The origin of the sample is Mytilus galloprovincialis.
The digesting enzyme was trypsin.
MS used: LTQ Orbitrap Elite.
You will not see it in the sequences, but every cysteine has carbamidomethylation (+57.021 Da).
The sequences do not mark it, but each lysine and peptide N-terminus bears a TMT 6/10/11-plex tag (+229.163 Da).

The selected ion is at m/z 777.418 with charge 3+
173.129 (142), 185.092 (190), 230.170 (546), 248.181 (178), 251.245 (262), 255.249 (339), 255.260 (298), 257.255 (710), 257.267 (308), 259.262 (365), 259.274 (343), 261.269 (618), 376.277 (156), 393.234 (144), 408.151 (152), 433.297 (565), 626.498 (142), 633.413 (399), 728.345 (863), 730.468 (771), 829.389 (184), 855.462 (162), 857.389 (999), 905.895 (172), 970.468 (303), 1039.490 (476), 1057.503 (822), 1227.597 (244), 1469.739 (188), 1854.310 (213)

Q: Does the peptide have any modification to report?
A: No, none to report.

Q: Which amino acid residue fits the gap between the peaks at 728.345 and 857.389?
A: Gap of 129.044 observed, consistent with residue mass 129.043 for glutamate (E).

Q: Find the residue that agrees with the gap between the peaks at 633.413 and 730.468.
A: The step is 97.055; proline (P) has residue mass 97.053 and matches it.

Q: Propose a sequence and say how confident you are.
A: YYGDELSLGLEMPSLGK
Match probability: 99%

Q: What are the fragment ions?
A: internal PS at 185.09 | whole tag at 230.17 | y1 at 376.28 | b1 at 393.23 | y2 at 433.30 | y4 at 633.41 | b4 at 728.35 | y5 at 730.47 | a5 at 829.39 | b5 at 857.39 | b6 at 970.47 | b7-H2O at 1039.49 | b7 at 1057.50 | b9 at 1227.60 | b11 at 1469.74

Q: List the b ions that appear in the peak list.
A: b1, b4, b5, b6, b7, b9 and b11.

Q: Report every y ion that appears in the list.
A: y1, y2, y4 and y5.

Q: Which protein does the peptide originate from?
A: VWFD domain-containing protein (MGAL_10B086551, A0A8B6HLW0), residues 325 to 341 (not unique: other genes encoding it, 1).

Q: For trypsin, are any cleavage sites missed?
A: The peptide contains none.